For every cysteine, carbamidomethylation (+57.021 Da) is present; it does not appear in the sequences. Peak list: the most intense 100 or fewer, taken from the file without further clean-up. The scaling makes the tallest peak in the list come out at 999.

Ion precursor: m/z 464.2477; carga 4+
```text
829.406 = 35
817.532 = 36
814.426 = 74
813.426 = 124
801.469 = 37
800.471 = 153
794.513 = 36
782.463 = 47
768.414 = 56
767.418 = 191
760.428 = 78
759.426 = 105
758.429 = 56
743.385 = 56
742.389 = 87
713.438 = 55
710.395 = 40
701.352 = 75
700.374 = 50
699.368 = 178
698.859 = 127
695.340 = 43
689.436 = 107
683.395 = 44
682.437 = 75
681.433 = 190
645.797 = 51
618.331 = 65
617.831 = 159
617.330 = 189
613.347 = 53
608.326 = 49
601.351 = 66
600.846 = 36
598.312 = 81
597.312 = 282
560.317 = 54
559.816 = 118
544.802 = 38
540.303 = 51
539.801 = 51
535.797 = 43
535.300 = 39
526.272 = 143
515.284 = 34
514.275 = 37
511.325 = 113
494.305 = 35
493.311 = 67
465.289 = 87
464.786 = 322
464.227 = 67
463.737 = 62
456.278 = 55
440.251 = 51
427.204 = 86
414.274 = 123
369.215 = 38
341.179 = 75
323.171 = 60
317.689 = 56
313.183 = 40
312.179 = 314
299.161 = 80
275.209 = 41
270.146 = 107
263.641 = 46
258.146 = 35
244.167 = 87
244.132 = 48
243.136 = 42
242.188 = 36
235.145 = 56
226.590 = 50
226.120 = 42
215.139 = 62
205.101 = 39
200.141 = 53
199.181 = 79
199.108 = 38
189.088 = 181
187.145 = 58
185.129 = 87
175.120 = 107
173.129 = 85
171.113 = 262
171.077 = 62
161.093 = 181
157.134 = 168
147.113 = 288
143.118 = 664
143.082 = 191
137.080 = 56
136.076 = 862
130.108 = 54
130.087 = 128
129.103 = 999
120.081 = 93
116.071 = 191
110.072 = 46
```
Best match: AVSTVYN[Deamidated]GEDKPGFLKK (confidence 99%)
Modifications: deamidation on N7
Molecular formula: C84H132N20O27
Monoisotopic mass: 1852.9571 Da
Matched intensity: 40%
Cleavages seen: 9 of 16
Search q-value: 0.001
Order taken from the database: A1-V2, T4-V5, G8-D10, P12-L15
Peak annotations: y(1) (147.113), y(2) (275.209), y(6) (689.436), y(7) (817.532), y(10)(2+) (559.816), y(11)(2+) (617.330), y(12)(2+) (698.859), b(2) (171.113), b(3) (258.146), y(1)-18 (129.103), y(1)-17 (130.087), y(11)-18(2+) (608.326), b(5)-18 (440.251), a(2) (143.118), imm. F (120.081), imm. Y (136.076), y(1)-18 iso1 (130.108), imm. Y iso1 (137.080), y(10)(2+) iso1 (560.317), y(11)(2+) iso1 (617.831), y(11)(2+) iso2 (618.331)

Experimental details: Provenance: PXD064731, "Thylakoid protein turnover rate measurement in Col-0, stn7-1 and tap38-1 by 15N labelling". The analysed material came from Arabidopsis thaliana. Protease: trypsin. These are HCD spectra acquired on Orbitrap Exploris 240.